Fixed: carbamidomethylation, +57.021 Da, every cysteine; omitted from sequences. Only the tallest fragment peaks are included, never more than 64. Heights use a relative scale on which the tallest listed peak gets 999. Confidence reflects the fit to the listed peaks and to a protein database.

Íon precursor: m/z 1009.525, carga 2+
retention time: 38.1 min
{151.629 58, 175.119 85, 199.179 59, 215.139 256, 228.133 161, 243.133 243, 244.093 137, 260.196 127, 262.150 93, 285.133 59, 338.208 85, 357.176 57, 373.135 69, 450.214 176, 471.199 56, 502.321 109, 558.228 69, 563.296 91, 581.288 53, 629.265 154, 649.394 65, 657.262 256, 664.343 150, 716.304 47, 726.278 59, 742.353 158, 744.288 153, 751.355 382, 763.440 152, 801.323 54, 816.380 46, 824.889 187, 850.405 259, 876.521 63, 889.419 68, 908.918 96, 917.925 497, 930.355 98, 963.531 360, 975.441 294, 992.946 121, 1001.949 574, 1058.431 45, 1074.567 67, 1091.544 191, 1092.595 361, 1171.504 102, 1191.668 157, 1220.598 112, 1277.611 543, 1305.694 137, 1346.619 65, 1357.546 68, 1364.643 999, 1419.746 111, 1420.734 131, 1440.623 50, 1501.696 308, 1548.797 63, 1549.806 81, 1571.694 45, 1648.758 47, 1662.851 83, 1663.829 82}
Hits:
1. ELLNENNVESLNFEIIK: firm
PTMs: none
Monoisotopic mass: 2017.0368 Da
Bond coverage: 12 of 16
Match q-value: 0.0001
Residues the ladder does not order: E1-L2, E9-S10, E14-I15, I16-K17
Fragment annotation:
260.196 y2 +IK
502.321 y4 +EI
649.394 y5 +F
763.440 y6 +N
876.521 y7 +L
1092.595 y9 +ES
1191.668 y10 +V
1305.694 y11 +N
1419.746 y12 +N
1548.797 y13 +E
1662.851 y14 +N
243.133 b2 +EL
1074.567 y9-H2O
338.208 b3-H2O
581.288 b5-H2O
215.139 a2
357.176 internal LNE
1549.806 y13 isotope

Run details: Recorded for this sample: organism: Plasmodium falciparum; strain: NF54; extract: streptavidin pull-down of biotinylated proteins; method: nanoLC-MS/MS Orbitrap Exploris 480 DDA positive mode. The peptides result from digestion with trypsin. Dissociation method: HCD.